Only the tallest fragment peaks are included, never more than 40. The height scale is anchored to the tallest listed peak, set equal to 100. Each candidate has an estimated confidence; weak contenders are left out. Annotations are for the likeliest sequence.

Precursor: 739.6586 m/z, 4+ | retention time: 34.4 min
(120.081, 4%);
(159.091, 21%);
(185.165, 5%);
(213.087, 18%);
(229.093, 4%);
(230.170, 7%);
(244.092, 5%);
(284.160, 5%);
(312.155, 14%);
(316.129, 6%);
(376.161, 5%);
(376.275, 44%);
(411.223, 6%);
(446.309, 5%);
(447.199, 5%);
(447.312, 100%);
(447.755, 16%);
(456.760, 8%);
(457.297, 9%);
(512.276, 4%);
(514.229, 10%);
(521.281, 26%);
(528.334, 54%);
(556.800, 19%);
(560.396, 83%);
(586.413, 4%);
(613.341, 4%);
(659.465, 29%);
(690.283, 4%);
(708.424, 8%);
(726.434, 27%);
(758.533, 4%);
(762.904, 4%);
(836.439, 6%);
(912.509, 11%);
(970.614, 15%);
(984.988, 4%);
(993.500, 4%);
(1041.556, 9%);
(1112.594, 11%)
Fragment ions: 120.081 [immonium F], 159.091 [immonium W], 213.087 [int PD], 229.093 [int NN], 230.170 [whole tag], 244.092 [int NE], 312.155 [int PDV], 316.129 [int WE], 376.161 [int NNF], 376.275 [y1], 411.223 [int PDVV], 447.199 [int ANNF], 447.312 [y2], 457.297 [b2], 514.229 [int PTWE], 528.334 [b3], 560.396 [y3], 659.465 [y4], 708.424 [b5-H2O], 726.434 [b5], 758.533 [y5], 912.509 [b6], 970.614 [y7], 1041.556 [b7], 1112.594 [b8]
Peptide matches:
1. [+229.1629]-NLAPTWEALANNFANEPDVVIAK[+229.1629]	90%
Mass error: +4.9 ppm; Explained intensity: 81%; Cleavages seen: 12 of 22; Precursor neutral mass: 2954.605 Da

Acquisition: The sample originates from Thermochaetoides thermophila. Sample conditions: strain: CGMCC 3.17990; material: mycelium; medium: CCM medium; time: 3 days growth; temperature: 30, 50 and 55 °C mixed in one TMT set; fraction: 8. The digest was prepared with trypsin. Acquired on Q Exactive Plus with HCD.